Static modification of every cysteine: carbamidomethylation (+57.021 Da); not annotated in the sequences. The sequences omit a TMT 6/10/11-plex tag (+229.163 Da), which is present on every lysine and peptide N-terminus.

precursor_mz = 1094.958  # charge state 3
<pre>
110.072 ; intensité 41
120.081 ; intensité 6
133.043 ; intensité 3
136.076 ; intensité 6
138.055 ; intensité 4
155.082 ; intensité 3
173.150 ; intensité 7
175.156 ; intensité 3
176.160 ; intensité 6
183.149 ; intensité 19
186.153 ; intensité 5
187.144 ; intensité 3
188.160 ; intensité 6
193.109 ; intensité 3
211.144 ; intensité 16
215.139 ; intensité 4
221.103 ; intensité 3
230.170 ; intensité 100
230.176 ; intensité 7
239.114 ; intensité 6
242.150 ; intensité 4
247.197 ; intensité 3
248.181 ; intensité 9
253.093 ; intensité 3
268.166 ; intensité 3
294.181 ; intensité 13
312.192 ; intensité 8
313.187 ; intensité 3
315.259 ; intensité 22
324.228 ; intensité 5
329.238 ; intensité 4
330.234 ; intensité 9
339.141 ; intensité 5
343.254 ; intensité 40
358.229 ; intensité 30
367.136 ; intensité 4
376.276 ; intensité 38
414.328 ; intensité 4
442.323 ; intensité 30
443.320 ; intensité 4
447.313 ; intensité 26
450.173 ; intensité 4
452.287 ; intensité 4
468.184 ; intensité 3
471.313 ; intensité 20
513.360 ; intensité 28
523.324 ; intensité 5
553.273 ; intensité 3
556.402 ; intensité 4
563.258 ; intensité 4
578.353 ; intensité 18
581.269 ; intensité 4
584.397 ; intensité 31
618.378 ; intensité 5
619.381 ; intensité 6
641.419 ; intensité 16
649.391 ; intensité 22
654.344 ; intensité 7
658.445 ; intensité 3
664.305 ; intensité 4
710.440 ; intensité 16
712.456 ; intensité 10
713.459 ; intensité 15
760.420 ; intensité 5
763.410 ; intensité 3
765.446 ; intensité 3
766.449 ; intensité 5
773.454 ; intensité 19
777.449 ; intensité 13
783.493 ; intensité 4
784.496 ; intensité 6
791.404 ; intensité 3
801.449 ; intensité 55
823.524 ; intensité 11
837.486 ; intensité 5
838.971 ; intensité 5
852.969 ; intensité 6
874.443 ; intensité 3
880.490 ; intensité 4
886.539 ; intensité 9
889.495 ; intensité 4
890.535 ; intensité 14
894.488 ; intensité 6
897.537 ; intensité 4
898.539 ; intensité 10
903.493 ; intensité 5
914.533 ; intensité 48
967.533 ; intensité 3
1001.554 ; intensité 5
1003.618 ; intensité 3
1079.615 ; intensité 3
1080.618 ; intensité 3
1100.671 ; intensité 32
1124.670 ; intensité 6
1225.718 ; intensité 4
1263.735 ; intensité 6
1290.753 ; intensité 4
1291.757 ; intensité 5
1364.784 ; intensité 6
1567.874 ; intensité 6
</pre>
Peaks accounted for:
376.276: y1+ +K
447.313: y2+ +A
578.353: y3+ +M
649.391: y4+ +A
777.449: y5+ +Q
890.535: y6+ +L
1003.618: y7+ +I
1100.671: y8+ +P
1263.735: y9+ +Y
1364.784: y10+ +T
343.254: b1+ +I
442.323: b2+ +V
513.360: b3+ +A
584.397: b4+ +A
641.419: b5+ +G
801.449: b6+ +C
914.533: b7+ +I
1124.670: b9+ +PL
1225.718: b10+ +T
1567.874: b14+
852.969: b15++ +H
903.493: b16++ +T
760.420: y5-NH3+
894.488: b16-H2O++
1001.554: b18-H2O++
315.259: a1+
414.328: a2+
556.402: a4+
773.454: a6+
886.539: a7+
183.149: internal-IP-CO
187.144: internal-LT-CO
211.144: internal-IP
215.139: internal-LT
221.103: internal-HT-H2O
239.114: internal-HT
242.150: internal-LQ
253.093: internal-DH
294.181: internal-PLT-H2O
312.192: internal-PLT
313.187: internal-LQA
324.228: internal-IPL
367.136: internal-GGDH
452.287: internal-PILQ
523.324: internal-PILQA
110.072: imm(H)
133.043: imm(C(cam))
136.076: imm(Y)
230.170: whole tag
Putative peptide: IVAAGCIPLTLGGDHTITYPILQAMAK (confidence 90%)
Calculated monoisotopic mass: 3281.8286 Da | Intensity explained: 71%

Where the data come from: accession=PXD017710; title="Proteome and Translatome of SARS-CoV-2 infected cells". The sample comes from Homo sapiens. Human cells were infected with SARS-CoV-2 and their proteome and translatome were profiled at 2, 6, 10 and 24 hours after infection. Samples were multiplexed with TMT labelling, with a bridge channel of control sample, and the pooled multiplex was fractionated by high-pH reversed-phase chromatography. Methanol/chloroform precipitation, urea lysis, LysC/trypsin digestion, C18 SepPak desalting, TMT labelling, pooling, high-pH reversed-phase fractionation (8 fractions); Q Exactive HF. Sample details: run type: fraction series; material: cells; fraction: 8. The protease here was trypsin. Precursors were fragmented using HCD; instrument: Q Exactive HF.